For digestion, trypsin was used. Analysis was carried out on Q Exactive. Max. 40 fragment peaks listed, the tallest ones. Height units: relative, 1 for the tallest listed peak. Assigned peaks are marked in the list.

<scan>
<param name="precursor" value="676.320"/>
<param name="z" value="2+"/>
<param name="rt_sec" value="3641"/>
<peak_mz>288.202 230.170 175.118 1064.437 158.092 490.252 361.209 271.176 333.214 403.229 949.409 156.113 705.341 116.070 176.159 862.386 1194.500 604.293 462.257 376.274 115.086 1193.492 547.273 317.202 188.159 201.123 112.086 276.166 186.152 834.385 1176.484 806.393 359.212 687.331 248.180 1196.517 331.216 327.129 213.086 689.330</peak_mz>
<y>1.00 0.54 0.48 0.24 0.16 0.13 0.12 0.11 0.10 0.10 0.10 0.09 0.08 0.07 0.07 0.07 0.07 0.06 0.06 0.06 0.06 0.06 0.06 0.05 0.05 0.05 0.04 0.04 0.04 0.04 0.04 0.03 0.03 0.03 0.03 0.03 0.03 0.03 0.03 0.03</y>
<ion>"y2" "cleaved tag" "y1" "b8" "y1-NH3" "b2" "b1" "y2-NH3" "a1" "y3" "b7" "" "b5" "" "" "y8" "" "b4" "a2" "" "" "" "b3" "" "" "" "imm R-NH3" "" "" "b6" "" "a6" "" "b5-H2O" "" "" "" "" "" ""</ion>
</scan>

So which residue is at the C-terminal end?
Arginine, R.

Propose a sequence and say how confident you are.
[+229.1629]-MEGGTEN[+0.9840]DLR
ID confidence: secure, 99%
Lower-ranked matches: -

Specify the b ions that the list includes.
b1, b2, b3, b4, b5, b6, b7 and b8.